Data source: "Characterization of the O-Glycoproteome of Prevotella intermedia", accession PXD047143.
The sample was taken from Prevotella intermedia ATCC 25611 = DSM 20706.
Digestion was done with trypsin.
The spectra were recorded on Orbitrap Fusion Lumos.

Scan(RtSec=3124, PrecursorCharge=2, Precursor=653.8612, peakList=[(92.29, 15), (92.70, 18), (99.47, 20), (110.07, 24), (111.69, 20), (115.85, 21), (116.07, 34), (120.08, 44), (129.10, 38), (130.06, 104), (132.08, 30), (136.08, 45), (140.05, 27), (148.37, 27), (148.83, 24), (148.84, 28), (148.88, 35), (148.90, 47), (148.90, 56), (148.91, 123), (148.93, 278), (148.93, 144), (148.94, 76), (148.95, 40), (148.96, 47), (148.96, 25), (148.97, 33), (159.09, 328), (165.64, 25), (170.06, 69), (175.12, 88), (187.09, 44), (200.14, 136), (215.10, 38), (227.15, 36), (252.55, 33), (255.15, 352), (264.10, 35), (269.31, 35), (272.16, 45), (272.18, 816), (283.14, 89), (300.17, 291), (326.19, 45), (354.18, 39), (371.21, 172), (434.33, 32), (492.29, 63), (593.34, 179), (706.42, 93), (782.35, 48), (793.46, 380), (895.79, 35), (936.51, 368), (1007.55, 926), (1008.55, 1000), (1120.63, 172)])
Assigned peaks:
  175.12 y1 +R
  492.29 y4 +GFI
  593.34 y5 +T
  706.42 y6 +L
  793.46 y7 +S
  936.51 y8 +E[Methyl]
  1007.55 y9 +A
  1120.63 y10 +L
  300.17 b2 +WL
  371.21 b3 +A
  272.18 a2
  215.10 int(AE[Methyl])
  272.16 int(LTG)
  120.08 immonium F
  159.09 immonium W
  1008.55 y9 M+1
Peptide: WLAE[Methyl]SLTGFIR (90%)
Formula: C62H95N15O16 | Matched intensity: 67% | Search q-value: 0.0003 | Residues whose order the peaks leave open: G8-I10